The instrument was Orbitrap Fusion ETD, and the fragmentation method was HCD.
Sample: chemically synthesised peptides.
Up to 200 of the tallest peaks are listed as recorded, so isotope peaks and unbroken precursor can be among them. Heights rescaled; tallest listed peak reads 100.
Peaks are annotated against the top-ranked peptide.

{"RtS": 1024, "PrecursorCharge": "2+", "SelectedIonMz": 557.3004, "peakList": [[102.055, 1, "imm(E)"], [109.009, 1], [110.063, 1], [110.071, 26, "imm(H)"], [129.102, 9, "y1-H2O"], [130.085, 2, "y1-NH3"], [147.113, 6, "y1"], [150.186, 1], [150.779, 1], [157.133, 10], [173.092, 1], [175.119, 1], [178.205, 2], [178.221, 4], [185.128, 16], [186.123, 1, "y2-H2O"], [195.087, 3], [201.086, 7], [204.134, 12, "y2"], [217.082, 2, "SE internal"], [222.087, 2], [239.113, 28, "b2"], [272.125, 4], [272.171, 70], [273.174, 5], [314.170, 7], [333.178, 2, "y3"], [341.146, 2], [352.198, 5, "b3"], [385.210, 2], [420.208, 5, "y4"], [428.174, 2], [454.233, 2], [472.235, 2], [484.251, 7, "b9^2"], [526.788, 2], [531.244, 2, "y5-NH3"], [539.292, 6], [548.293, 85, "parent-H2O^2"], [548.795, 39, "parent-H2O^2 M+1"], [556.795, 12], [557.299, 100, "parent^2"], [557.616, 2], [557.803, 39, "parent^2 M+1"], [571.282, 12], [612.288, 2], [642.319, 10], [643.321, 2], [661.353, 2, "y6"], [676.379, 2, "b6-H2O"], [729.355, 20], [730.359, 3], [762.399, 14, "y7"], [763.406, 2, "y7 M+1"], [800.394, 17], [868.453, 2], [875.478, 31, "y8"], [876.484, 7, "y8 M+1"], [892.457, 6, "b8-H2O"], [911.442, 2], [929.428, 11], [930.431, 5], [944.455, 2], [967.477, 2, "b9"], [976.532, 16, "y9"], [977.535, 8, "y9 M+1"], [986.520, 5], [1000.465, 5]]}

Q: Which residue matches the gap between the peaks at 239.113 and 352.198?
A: For a gap of 113.085, the match is leucine or isoleucine (L/I), with residue mass 113.084.

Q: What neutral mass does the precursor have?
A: 1112.586 Da, the result of (m/z minus 1.00728) times 2.

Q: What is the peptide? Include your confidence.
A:
  HTITIQSEGK (confident, 99%)

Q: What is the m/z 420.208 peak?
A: m/z 420.208 is due to y4, that is, the last 4 residues (SEGK), charge 1+.